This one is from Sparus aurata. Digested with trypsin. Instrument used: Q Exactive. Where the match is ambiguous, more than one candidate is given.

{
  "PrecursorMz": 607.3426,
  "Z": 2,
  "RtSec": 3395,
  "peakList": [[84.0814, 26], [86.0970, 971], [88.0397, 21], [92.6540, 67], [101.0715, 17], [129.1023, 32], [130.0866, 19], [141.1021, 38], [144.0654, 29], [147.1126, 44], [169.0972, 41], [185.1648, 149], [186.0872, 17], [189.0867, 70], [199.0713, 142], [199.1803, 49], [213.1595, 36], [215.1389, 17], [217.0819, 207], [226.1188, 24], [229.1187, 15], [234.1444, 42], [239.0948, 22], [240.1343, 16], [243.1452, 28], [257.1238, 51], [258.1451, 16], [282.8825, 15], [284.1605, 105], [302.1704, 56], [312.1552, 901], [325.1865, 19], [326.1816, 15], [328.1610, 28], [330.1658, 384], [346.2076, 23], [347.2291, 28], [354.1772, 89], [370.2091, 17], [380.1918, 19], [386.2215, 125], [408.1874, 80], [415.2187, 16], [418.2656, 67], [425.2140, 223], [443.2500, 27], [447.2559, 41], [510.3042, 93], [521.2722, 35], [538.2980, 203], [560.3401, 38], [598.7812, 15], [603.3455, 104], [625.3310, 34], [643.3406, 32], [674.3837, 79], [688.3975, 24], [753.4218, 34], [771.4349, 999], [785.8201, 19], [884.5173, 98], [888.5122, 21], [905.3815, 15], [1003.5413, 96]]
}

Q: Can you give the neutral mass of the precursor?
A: It comes to 1212.671 Da, via (m/z − 1.00728) × 2.

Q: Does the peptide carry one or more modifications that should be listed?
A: The answer is no.

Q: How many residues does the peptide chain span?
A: 12 residues long.

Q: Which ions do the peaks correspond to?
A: {"771.4349": "y8", "86.0970": "imm. L/I", "312.1552": "b3-H2O", "330.1658": "b3", "425.2140": "internal PAGQA", "217.0819": "b2", "538.2980": "internal PAGQAI", "199.0713": "b2-H2O", "386.2215": "y8^2", "603.3455": "y6", "884.5173": "y9", "354.1772": "internal PAGQ", "674.3837": "y7", "189.0867": "a2", "418.2656": "y4", "302.1704": "a3", "257.1238": "internal AGQ", "147.1126": "y1", "234.1444": "y2", "169.0972": "internal PA", "141.1021": "internal PA-CO", "753.4218": "y8-H2O", "129.1023": "y1-H2O", "328.1610": "internal AGQA", "347.2291": "y3", "443.2500": "b4", "84.0814": "imm. K-NH3", "226.1188": "internal PAG", "88.0397": "a1", "130.0866": "y1-NH3", "186.0872": "internal GQ", "215.1389": "internal TI", "370.2091": "internal GQAI", "101.0715": "imm. Q"}

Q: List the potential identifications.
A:
1. DTIIPAGQAISK - 0.99

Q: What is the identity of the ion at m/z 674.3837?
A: m/z 674.3837 is assigned as y7, that is, the last 7 residues (AGQAISK), charge 1+.